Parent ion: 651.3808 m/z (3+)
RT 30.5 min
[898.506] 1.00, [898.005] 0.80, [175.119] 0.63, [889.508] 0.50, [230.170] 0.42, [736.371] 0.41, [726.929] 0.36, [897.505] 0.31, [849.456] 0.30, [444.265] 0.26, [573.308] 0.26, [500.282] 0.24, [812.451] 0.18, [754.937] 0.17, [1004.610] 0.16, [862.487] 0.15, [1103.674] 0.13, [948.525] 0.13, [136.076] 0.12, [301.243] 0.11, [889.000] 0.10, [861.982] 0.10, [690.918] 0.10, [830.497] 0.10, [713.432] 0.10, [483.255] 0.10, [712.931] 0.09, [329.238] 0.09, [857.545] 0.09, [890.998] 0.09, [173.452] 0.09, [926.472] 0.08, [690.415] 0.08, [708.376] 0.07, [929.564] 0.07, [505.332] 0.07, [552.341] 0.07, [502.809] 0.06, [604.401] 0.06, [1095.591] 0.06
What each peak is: 175.119 y1 +R, 500.282 y4 +PLD, 857.545 y5 +K[TMT6plex], 1004.610 y6 +F, 502.809 y6^2, 1103.674 y7 +V, 552.341 y7^2, 690.415 y9^2 +YI, 754.937 y10^2 +E, 812.451 y11^2 +D, 329.238 b1 +[TMT6plex]-V, 444.265 b2 +D, 573.308 b3 +E, 736.371 b4 +Y, 849.456 b5 +I, 948.525 b6 +V, 1095.591 b7 +F, 726.929 b8^2 +K[TMT6plex], 889.508 b11^2 +PLD, 483.255 y4-17, 301.243 a1, 708.376 a4, 505.332 int FK[TMT6plex], 604.401 int VFK[TMT6plex], 136.076 imm Y, 230.170 tag ion, 690.918 y9^2 isotope
Peptide matches:
1) [TMT6plex]-VDEYIVFK[TMT6plex]PLDR (very strong)
Modified residues: a TMT 6/10/11-plex tag on the N-terminus and a TMT 6/10/11-plex tag on K8 | Chemical formula: C86[13C]8H148N18[15N]2O24 | Calculated monoisotopic mass: 1951.1184 Da | Mass error: +1.1 ppm

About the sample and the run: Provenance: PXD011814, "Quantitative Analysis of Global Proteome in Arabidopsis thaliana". Taxon: Arabidopsis thaliana. Quantitative proteomics of Arabidopsis thaliana seedlings comparing the gr1 mutant with wild type. Samples were TMT 6-plex labelled, pooled and fractionated by high pH reverse-phase HPLC, so each run is one fraction of the mixed sample. Protease used: trypsin. Peptides were fragmented with HCD and the spectra were recorded on Q Exactive.